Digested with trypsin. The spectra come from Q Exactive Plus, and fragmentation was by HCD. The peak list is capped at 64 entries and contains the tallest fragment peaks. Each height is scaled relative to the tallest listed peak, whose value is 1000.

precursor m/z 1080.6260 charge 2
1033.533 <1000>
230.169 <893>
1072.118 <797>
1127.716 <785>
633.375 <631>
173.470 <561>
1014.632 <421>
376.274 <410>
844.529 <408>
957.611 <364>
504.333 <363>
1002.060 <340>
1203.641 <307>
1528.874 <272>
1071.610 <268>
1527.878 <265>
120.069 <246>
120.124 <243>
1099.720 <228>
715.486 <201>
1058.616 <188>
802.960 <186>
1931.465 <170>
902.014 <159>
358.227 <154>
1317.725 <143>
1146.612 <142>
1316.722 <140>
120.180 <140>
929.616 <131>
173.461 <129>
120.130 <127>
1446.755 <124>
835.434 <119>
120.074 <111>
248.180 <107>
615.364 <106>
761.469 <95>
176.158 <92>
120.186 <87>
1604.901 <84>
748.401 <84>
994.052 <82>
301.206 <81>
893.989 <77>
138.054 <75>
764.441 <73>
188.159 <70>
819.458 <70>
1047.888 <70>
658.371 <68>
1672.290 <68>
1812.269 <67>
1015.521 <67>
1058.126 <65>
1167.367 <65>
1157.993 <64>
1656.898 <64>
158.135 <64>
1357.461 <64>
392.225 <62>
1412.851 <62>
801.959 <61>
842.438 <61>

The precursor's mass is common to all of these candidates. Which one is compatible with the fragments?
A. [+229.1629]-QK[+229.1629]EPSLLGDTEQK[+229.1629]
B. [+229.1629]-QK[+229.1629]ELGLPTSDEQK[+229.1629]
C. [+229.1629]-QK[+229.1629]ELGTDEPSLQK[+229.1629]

B, that is, [+229.1629]-QK[+229.1629]ELGLPTSDEQK[+229.1629]. b and y ions matched: 11 for A, 19 for B and 12 for C.

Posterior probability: 99%
Assignments:
y1 376.274
y2 504.333
y3 633.375
y4 748.401
y5 835.434
y7 1033.533
y8 1146.612
y9 1203.641
y10 1316.722
y12 2+ 902.014
b1 358.227
b2 715.486
b3 844.529
b4 957.611
b5 1014.632
b6 1127.716
b9 1412.851
b10 1527.878
b10 2+ 764.441
y3-H2O 615.364
y7-H2O 1015.521
a4 929.616
a6 1099.720
precursor-H2O 2+ 1071.610
precursor-NH3 2+ 1072.118
whole tag 230.169
y10 isotope 1317.725
b10 isotope 1528.874